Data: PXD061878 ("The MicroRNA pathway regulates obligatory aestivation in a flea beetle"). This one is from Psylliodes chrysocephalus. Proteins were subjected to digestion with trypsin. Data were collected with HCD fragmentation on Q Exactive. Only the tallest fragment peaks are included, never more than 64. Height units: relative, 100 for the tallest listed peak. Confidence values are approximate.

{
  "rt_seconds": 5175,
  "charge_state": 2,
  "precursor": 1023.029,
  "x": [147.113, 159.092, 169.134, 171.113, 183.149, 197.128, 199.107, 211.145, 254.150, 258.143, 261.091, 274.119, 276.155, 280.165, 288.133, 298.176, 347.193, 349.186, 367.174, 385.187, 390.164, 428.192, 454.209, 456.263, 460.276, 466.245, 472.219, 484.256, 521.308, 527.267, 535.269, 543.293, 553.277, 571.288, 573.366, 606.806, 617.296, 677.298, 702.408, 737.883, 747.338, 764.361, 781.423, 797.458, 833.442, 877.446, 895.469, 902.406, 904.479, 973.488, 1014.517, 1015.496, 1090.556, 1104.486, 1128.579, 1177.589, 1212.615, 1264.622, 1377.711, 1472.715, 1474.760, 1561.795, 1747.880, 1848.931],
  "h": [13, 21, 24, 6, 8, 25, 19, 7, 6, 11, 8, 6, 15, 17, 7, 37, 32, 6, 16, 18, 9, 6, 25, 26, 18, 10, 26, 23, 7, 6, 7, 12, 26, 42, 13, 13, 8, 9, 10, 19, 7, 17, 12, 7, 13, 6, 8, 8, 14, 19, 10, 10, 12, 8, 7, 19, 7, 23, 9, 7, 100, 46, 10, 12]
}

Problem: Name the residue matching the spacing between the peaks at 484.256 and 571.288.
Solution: The distance between the peaks is 87.032, which fits the residue mass of serine (S), 87.032.

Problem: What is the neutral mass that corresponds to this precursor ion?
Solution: 2044.043 Da, obtained as 2 × (m/z − 1.00728).

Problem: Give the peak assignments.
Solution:
ion	m/z
y1 +K	147.113
y2 +E	276.155
y3 +A	347.193
y4 +L	460.276
y5 +L	573.366
y6 +E	702.408
y7 +M	833.442
y8 +A	904.479
y9 +W	1090.556
y10 +S	1177.589
y11 +S	1264.622
y12 +L	1377.711
y13 +P	1474.760
y13(2+)	737.883
y14 +S	1561.795
y15 +W	1747.880
y16 +T	1848.931
y17(2+) +P	973.488
b2 +VP	197.128
b3 +T	298.176
b4 +W	484.256
b5 +S	571.288
b7 +PL	781.423
b11	1212.615
y2-18	258.143
b3-18	280.165
b4-18	466.245
b5-18	553.277
a2	169.134
a4	456.263
a5	543.293
p-17(2+)	1014.517
int PT-28	171.113
int PL-28	183.149
int PT	199.107
int PL	211.145
int ME	261.091
int WS	274.119
int TW	288.133
int PTW-18	367.174
int PTW	385.187
int PTWS	472.219
imm W	159.092

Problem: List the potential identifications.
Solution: VPTWSPLSSWAMELLAEK
P(correct): 0.99

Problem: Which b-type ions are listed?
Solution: b2, b3, b4, b5, b7 and b11.

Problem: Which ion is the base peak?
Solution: The peak at m/z 1474.760 belongs to y13, i.e. the last 13 residues (PLSSWAMELLAEK), charge 1+.